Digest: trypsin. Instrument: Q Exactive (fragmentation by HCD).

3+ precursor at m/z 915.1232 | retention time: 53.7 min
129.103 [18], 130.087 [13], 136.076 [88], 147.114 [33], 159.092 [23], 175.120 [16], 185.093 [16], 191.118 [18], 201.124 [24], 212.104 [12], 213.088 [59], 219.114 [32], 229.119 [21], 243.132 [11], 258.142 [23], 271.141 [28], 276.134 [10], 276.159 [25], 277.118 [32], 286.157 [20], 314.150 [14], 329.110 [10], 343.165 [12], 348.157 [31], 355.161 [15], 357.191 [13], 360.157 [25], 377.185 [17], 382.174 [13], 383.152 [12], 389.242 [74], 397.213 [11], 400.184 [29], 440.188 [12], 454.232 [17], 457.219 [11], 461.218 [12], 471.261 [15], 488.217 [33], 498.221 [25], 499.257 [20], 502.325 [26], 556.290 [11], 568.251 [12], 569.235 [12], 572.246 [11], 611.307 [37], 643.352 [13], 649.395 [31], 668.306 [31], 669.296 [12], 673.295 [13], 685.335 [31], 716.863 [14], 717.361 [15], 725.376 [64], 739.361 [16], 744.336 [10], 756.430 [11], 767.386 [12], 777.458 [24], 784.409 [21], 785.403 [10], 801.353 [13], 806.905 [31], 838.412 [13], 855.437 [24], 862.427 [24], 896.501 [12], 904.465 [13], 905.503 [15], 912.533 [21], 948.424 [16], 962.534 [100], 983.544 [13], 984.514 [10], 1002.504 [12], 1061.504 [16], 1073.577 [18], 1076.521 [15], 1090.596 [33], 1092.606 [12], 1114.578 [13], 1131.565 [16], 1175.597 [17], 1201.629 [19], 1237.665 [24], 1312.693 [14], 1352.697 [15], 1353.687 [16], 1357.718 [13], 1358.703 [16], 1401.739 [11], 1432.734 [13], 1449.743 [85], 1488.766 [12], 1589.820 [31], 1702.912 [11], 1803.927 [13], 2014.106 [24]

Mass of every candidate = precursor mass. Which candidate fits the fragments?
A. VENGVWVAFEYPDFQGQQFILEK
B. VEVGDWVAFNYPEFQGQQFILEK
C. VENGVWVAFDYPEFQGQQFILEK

Option A. Matched b and y ions per candidate: 23 for A, 11 for B and 18 for C.

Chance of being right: 99%
Labelled peaks: y1-H2O = 129.10, y1-NH3 = 130.09, Imm-Y = 136.08, y1 = 147.11, Imm-W = 159.09, int(PD-CO) = 185.09, int(AF-CO) = 191.12, a2 = 201.12, int(PD) = 213.09, int(AF) = 219.11, b2 = 229.12, y2-H2O = 258.14, int(NGV) = 271.14, int(FQ) = 276.13, y2 = 276.16, int(FE) = 277.12, int(VW) = 286.16, int(QGQ) = 314.15, b3 = 343.17, int(AFE) = 348.16, int(PDF) = 360.16, b4-H2O = 382.17, b4-NH3 = 383.15, y3 = 389.24, b4 = 400.18, int(NGVW) = 457.22, int(FQGQ) = 461.22, a5 = 471.26, int(PDFQ) = 488.22, b5 = 499.26, y4 = 502.33, y5 = 649.40, b6-NH3 = 668.31, int(PDFQGQ) = 673.30, b6 = 685.34, y12-NH3²⁺ = 716.86, y12-NH3²⁺ iso1 = 717.36, y12²⁺ = 725.38, b7-NH3 = 767.39, y6 = 777.46, b7 = 784.41, y13²⁺ = 806.91, b8-NH3 = 838.41, b8 = 855.44, y14-H2O²⁺ = 862.43, y7 = 905.50, y8 = 962.53, b9-H2O = 984.51, b9 = 1002.50, y9-NH3 = 1073.58, y9 = 1090.60, b10 = 1131.57, y10 = 1237.67, y11 = 1352.70, y12-NH3 = 1432.73, y12 = 1449.74